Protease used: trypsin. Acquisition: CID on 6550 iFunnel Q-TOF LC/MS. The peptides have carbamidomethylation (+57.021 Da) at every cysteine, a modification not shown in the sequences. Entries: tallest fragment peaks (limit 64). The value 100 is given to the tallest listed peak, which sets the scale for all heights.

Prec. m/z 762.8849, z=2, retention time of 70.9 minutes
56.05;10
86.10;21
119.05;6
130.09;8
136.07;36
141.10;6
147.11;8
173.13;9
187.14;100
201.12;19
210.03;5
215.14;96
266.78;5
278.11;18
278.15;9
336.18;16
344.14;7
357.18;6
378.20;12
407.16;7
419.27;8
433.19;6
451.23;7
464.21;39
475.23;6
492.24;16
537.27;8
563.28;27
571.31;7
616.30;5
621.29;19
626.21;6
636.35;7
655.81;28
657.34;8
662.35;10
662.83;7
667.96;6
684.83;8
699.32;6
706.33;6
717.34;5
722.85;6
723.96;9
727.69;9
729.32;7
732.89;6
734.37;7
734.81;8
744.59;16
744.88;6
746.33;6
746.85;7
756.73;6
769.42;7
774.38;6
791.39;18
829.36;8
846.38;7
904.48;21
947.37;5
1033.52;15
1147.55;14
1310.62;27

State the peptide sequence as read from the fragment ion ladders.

Precursor m/z 762.8849 at 2+ works out to 1523.755 Da neutral mass.

y series, C-terminal residue first, counted from water plus a proton (19.018):
y1 147.11: +128.09 = K
y2 278.15: +131.04 = M
y? 464.21: +186.06 = a gap, perhaps W, or A + D, or E + G
y? 563.28: +99.07 = V
y? 662.35: +99.07 = V
y? 791.39: +129.04 = E
y? 904.48: +113.09 = L/I
y? 1033.52: +129.04 = E
y? 1147.55: +114.03 = N
y? 1310.62: +163.07 = Y
Taking the last y ion from MH+ leaves 214.14 = a gap, perhaps L/I + T

Here is the b series, read from the N-terminus and starting from a proton (1.007):
b2 215.14: +214.13 = a gap, perhaps L/I + T
b3 378.20: +163.06 = Y
b4 492.24: +114.04 = N
b5 621.29: +129.05 = E
b6 734.37: +113.08 = L/I

Putting the steps together: [214.13]YNELEVV[186.06]MK. This is not a full sequence. Any L could be I.

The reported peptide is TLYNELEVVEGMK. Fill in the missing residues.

The gap of 214.13 is TL, calculated 214.132.
The gap of 186.06 is EG, calculated 186.064.
The peptide's calculated mass is 1523.754 Da.

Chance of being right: 0.99
Identified fragments: 86.10 = imm. L/I; 130.09 = y1-NH3+; 136.07 = imm. Y; 147.11 = y1+; 187.14 = a2+; 215.14 = b2+; 278.15 = y2+; 357.18 = NEL internal; 378.20 = b3+; 464.21 = y4+; 475.23 = b4-NH3+; 492.24 = b4+; 563.28 = y5+; 621.29 = b5+; 655.81 = y11++; 662.35 = y6+; 717.34 = b6-NH3+; 734.37 = b6+; 774.38 = y7-NH3+; 791.39 = y7+; 846.38 = b7-NH3+; 904.48 = y8+; 1033.52 = y9+; 1147.55 = y10+; 1310.62 = y11+